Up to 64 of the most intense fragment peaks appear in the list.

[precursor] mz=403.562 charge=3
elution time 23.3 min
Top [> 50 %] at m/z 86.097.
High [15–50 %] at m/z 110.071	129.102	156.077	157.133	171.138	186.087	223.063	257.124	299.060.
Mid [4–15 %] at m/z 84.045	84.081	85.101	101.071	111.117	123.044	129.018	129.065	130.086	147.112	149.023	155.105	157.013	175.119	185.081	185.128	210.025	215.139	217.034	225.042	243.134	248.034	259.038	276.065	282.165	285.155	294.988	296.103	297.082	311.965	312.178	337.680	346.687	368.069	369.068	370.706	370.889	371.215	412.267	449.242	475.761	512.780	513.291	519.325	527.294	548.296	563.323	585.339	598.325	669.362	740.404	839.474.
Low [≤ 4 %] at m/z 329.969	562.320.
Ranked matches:
1. IAGQVAAAN[Deamidated]KKH | 90%
Modified residues: deamidation on N9
Elemental formula: C52H89N17O16
Share of listed intensity explained: 44%
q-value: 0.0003
Observed mass: 1207.664 Da
Explained peaks:
* 84.045 = immonium Q-NH3
* 84.081 = immonium K-NH3
* 86.097 = immonium L/I
* 101.071 = immonium Q
* 110.071 = immonium H
* 156.077 = y1
* 157.133 = a2
* 185.128 = b2
* 257.124 = internal-AGQ
* 285.155 = internal-GQV
* 370.706 = y7(2+)
* 412.267 = y3
* 475.761 = y9-NH3(2+)
* 512.780 = y10(2+)
* 527.294 = y4
* 548.296 = y11(2+)
* 598.325 = y5
* 669.362 = y6
* 740.404 = y7
* 839.474 = y8

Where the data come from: The study's record names Homo sapiens and Mus musculus. Proteins were digested with trypsin. Instrument used: Q Exactive.